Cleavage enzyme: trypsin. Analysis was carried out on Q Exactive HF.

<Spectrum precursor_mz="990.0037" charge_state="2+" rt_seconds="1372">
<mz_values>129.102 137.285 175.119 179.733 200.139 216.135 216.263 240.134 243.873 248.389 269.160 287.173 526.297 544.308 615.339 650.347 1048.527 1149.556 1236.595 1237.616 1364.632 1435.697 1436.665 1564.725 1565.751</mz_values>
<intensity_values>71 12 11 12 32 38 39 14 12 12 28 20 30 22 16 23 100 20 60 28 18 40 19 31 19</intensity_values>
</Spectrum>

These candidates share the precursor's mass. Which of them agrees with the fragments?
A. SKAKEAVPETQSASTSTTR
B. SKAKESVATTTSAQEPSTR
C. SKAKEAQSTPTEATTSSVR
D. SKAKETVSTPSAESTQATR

C, i.e. SKAKEAQSTPTEATTSSVR. b and y ions matched in the spectrum: 7 for A, 6 for B, 11 for C and 6 for D.

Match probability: 99%
Fragment annotation: y1 (175.12); y6 (650.35); y10 (1048.53); y11 (1149.56); y12 (1236.60); y14 (1435.70); y15 (1564.73); b2 (216.14); b3 (287.17); b5 (544.31); b6 (615.34); b3-H2O (269.16); b5-H2O (526.30); internal KA (200.14)